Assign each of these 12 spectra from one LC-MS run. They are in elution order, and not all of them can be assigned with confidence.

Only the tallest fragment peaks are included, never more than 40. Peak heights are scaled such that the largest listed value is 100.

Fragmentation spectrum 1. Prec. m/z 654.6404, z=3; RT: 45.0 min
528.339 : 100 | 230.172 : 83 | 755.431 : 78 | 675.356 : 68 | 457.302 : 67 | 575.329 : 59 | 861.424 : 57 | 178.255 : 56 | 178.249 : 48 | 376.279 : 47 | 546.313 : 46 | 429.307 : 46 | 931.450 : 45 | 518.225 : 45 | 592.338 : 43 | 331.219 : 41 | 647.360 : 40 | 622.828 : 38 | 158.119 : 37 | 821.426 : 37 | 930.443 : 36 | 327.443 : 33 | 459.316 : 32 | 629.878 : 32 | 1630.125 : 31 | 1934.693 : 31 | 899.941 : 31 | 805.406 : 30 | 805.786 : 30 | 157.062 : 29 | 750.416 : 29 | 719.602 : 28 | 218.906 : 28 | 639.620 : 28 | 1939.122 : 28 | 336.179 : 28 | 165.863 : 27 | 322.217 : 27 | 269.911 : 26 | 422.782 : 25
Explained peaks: -
Interpretation: none found

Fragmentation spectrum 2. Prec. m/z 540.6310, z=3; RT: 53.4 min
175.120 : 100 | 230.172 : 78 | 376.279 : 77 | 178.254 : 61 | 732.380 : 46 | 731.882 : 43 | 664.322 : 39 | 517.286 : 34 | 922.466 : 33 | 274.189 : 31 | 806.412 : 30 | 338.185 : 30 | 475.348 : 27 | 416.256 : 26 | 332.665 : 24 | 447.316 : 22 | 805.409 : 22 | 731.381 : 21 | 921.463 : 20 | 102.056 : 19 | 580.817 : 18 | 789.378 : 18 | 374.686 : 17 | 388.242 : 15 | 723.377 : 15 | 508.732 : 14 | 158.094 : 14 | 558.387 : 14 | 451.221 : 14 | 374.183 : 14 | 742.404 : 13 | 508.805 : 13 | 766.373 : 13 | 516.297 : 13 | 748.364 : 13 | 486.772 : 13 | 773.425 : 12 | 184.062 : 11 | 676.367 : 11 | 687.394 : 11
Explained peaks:
102.056 immonium E
158.094 y1-NH3+
175.120 y1+
230.172 tag ion
416.256 b3++
516.297 b5++
580.817 b6++
723.377 b9++
789.378 y7+
Interpretation: [+229.1629]-EK[+229.1629]DAEEAVDR
Conf.: weak

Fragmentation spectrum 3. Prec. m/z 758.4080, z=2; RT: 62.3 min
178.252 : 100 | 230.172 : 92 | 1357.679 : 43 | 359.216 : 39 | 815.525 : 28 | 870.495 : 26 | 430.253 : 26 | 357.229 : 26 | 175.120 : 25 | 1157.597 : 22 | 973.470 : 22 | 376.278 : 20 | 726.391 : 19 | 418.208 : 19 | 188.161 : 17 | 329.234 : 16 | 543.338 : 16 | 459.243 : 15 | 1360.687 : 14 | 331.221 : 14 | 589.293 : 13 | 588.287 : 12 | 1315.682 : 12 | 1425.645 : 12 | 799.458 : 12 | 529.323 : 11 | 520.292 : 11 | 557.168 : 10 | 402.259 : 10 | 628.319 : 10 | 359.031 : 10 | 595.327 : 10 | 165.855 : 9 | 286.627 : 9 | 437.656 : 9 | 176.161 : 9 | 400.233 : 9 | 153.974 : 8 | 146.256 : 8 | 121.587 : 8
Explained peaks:
175.120 y1+
230.172 tag ion
331.221 a1+
359.216 b1+
402.259 a2+
418.208 y3+
430.253 b2+
543.338 b3+
799.458 b6+
870.495 b7+
973.470 y9+
1157.597 y11+
Interpretation: [+229.1629]-EALAQGAVENER
Conf.: strong
Modifications: a TMT 6/10/11-plex tag on the N-terminus
Elemental formula: C60[13C]4H107N18[15N]O23
Bond coverage: 7 of 11
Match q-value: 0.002

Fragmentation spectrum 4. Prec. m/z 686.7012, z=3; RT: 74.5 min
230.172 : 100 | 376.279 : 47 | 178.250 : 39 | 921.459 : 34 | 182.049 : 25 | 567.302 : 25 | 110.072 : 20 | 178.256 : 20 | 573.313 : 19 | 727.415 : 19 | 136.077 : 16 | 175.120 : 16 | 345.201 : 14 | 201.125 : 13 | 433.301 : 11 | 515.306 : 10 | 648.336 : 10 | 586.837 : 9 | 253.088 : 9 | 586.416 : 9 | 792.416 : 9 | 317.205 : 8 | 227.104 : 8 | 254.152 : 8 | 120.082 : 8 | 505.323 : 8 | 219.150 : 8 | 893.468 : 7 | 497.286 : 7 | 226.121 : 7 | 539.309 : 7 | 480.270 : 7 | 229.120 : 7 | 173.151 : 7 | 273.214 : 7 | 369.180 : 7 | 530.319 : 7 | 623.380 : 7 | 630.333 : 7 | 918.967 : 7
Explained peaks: -
Interpretation: unassigned

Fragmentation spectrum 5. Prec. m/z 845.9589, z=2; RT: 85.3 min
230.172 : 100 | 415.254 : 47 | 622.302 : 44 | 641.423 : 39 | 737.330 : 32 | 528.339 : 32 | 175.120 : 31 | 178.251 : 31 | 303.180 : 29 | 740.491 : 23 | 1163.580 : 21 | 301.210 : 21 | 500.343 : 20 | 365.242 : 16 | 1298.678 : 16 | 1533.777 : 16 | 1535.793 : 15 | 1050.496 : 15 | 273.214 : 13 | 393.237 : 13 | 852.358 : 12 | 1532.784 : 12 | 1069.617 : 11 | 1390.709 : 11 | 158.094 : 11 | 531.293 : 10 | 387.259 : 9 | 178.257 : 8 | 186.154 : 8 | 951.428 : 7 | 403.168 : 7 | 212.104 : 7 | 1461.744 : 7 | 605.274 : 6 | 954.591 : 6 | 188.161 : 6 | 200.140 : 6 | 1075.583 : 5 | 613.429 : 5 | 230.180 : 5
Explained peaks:
158.094 y1-NH3+
175.120 y1+
230.172 tag ion
303.180 y3+
365.242 a1+
393.237 b1+
531.293 y5+
1298.678 y13+
Interpretation: [+229.1629]-YPNSVVGVDIDAGR
Conf.: moderate

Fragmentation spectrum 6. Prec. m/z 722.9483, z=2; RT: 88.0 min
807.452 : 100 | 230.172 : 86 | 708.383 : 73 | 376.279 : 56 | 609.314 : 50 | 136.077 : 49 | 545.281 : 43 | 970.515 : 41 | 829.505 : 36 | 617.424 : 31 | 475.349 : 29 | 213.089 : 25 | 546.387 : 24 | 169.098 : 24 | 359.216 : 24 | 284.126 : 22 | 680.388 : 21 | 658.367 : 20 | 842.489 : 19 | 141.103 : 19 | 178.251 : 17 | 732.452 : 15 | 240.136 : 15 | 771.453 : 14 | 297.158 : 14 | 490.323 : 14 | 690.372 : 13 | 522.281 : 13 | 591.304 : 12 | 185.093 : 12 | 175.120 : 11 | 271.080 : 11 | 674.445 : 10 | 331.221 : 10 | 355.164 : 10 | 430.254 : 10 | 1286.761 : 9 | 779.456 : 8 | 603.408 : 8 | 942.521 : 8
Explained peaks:
230.172 tag ion
331.221 a1+
359.216 b1+
376.279 y1+
490.323 y2+
603.408 y3+
842.489 b5+
Interpretation: [+229.1629]-EIIEQINK[+229.1629]
Conf.: weak
Apparently also in the isolation window: [+229.1629]-EYSVVYPAAGAPDAAVK[+229.1629] (3+), giving y2+ 475.349, b2+ 522.281, y3+ 546.387, b3+ 609.314, y4+ 617.424, b4+ 708.383, y5+ 732.452, b5+ 807.452, y6+ 829.505, b6+ 970.515

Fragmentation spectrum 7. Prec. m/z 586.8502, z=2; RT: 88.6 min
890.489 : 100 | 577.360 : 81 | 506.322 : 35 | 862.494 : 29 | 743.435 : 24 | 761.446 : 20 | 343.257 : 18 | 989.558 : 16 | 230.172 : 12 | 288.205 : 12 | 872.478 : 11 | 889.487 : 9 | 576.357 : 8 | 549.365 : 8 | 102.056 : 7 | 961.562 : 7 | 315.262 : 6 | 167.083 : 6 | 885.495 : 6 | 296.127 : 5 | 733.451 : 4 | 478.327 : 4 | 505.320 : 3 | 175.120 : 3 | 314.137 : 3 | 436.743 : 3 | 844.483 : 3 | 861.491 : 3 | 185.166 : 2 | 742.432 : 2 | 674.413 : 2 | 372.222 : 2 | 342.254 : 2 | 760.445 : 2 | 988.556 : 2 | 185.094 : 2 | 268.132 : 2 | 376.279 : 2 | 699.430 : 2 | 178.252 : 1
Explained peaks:
175.120 y1+
230.172 tag ion
288.205 y2+
315.262 a1+
343.257 b1+
699.430 b4+
885.495 b6+
Interpretation: [+229.1629]-LQDLADIR
Conf.: moderate

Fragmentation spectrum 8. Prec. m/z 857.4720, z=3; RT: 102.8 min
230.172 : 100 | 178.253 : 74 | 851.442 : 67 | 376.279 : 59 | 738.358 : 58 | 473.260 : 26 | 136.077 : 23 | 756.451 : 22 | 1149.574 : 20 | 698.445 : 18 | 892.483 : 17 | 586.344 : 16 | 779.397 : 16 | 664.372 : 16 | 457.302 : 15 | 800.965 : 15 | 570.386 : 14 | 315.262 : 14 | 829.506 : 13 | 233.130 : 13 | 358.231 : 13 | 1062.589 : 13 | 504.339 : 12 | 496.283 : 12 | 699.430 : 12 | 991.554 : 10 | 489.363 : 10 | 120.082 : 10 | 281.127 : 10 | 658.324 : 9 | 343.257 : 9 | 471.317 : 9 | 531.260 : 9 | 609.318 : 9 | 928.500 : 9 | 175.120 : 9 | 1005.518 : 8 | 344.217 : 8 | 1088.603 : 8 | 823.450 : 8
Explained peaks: -
Interpretation: none found

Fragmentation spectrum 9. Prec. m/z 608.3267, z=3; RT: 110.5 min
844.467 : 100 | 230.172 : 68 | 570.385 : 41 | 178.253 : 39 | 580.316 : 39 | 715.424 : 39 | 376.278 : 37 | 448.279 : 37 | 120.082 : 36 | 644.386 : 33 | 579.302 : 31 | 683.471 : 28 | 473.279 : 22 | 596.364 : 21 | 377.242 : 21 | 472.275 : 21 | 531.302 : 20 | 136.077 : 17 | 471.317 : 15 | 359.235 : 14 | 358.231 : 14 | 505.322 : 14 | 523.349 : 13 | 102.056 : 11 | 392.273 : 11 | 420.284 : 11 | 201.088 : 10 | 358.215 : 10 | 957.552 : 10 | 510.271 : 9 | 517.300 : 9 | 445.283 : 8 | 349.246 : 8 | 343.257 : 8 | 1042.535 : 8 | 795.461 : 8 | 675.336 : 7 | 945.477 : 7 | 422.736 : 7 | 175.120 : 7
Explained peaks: -
Interpretation: no peptide assigned

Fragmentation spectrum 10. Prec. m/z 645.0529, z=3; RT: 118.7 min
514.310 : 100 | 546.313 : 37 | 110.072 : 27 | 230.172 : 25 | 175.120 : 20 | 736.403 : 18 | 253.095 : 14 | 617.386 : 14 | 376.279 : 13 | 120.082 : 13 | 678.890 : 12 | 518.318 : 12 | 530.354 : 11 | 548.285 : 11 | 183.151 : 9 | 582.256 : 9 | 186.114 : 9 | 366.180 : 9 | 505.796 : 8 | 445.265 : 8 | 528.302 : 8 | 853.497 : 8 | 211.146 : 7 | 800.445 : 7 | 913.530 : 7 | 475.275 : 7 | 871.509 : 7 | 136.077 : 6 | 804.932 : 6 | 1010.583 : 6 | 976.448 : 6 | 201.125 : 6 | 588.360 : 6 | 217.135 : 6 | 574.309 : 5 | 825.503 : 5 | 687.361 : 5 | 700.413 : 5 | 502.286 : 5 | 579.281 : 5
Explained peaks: -
Interpretation: no reliable match

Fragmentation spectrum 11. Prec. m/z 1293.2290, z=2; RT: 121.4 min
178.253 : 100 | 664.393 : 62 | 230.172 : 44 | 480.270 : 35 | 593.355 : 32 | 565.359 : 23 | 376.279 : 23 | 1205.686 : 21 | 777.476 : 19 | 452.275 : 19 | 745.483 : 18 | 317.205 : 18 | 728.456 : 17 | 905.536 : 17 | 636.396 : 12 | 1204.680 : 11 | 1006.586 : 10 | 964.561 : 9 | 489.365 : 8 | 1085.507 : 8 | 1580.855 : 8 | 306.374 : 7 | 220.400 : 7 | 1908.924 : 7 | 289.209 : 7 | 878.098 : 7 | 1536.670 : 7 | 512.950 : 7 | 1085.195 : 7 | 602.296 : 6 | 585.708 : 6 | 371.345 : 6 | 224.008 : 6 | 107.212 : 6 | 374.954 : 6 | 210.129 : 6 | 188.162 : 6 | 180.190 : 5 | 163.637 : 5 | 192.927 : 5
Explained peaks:
230.172 tag ion
289.209 a1+
317.205 b1+
376.279 y1+
452.275 a2+
480.270 b2+
489.365 y2+
565.359 a3+
593.355 b3+
636.396 a4+
664.393 b4+
728.456 y4-NH3+
745.483 y4+
777.476 b5+
905.536 b6+
1006.586 b7+
1204.680 y9+
Interpretation: [+229.1629]-SYLALQTFLDGSSLDQQLK[+229.1629]
Conf.: very strong
Modifications: a TMT 6/10/11-plex tag on the N-terminus and a TMT 6/10/11-plex tag on K19
Elemental formula: C111[13C]8H191N25[15N]2O36
Bond coverage: 11 of 18
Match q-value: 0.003

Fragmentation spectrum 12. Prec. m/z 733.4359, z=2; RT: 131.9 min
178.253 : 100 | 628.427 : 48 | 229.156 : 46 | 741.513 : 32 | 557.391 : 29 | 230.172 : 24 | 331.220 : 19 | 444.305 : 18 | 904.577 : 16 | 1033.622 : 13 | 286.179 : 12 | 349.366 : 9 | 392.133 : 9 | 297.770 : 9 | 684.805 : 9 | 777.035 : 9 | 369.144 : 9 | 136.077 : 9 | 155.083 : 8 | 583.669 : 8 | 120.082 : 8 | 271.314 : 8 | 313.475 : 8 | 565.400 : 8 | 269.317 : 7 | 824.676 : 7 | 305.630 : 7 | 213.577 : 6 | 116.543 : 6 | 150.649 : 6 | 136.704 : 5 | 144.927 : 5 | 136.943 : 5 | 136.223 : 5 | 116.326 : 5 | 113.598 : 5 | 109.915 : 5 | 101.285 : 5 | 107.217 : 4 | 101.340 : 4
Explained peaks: -
Interpretation: not identified

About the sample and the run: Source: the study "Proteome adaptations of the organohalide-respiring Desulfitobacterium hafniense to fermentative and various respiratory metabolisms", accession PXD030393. Species sampled: Desulfitobacterium hafniense DCB-2. Sample conditions: strain: DCB-2; material: cells; extract: OFF-Gel peptide fraction; fraction: 01. Proteins were digested with trypsin. Fragmentation was carried out by HCD, with Orbitrap Fusion Lumos as the instrument.